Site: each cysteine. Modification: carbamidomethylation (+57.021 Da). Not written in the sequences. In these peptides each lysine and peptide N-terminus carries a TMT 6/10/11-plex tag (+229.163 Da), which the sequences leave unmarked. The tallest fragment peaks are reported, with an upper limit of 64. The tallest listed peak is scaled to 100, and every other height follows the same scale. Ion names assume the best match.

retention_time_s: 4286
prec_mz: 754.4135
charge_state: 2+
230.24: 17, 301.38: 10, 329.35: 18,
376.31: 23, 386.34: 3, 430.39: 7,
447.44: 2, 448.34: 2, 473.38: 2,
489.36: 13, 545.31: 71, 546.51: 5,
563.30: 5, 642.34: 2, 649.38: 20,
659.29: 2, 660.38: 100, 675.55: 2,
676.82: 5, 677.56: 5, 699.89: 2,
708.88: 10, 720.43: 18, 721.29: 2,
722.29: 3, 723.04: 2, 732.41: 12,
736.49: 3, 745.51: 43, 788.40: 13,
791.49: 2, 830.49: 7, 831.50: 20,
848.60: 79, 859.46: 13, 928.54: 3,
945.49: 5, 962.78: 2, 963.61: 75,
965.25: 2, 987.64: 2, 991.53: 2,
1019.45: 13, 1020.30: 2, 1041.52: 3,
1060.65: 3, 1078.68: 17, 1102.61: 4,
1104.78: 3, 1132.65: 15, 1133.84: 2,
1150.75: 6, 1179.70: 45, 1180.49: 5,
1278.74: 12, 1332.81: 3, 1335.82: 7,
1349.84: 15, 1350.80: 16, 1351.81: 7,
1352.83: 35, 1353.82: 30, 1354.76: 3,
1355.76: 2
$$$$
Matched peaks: y1 (376.31) | y2 (489.36) | y3 (649.38) | y4 (720.43) | y5 (848.60) | y6 (963.61) | y7 (1078.68) | y8 (1179.70) | b1 (329.35) | b2 (430.39) | b3 (545.31) | b4 (660.38) | b5 (788.40) | b6 (859.46) | b7 (1019.45) | b8 (1132.65) | y5-H2O (830.49) | y6-H2O (945.49) | y7-H2O (1060.65) | b4-H2O (642.34) | a1 (301.38) | a7 (991.53) | y5-NH3 or a6 (831.50) | parent-H2O++ (745.51) | b3 M+1 (546.51) | y4 M+1 (721.29) | b7 M+1 (1020.30) | b8 M+1 (1133.84)
Assignment: VTDDQACLK [near certain, 99%]
Modifications: only the fixed ones | Elemental formula: C58[13C]8H112N14[15N]2O21S | Mass error: +0.4 ppm | Intensity explained: 73% | Backbone bonds with an ion: 8 of 8 | Observed mass: 1506.812 Da | Stretches of unproven order: none

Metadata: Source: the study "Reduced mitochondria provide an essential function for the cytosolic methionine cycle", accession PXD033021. The biological source of the sample is Paratrimastix pyriformis. Conditions of this sample: material: cells; tmt channels: differential centrifugation subcellular fractions (LOPIT). The protease used was trypsin. Mass spectrometer: Orbitrap Fusion. Fragmentation method: CID. Fragment m/z values are accurate only to about 0.5.